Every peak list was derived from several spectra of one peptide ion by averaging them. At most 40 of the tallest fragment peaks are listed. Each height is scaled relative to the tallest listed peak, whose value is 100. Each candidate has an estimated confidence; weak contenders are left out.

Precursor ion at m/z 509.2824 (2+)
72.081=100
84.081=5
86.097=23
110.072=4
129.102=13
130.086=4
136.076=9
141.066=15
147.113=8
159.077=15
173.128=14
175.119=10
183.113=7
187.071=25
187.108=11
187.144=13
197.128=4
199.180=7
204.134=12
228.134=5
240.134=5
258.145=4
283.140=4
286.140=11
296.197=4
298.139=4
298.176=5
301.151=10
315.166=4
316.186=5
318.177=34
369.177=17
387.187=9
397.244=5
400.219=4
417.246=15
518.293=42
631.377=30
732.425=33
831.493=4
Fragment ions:
147.113,y(1)
204.134,y(2)
318.177,y(3)
417.246,y(4)
518.293,y(5)
631.377,y(6)
732.425,y(7)
831.493,y(8)
187.071,b(2)
286.140,b(3)
387.187,b(4)
129.102,y(1)-H2O
130.086,y(1)-NH3
187.108,y(2)-NH3
301.151,y(3)-NH3
400.219,y(4)-NH3
369.177,b(4)-H2O
159.077,a(2)
258.145,a(3)
298.176,internal TIT-H2O
315.166,internal TVN
316.186,internal TIT
72.081,imm. V
84.081,imm. K-NH3
86.097,imm. L/I
Candidate sequences:
1. ADVTITVNGK: 99%
PTMs: none | Matched intensity: 80% | Species: Escherichia coli | Order taken from the database: A1-D2

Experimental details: organism=Escherichia coli. The technique used to fragment the peptides was HCD.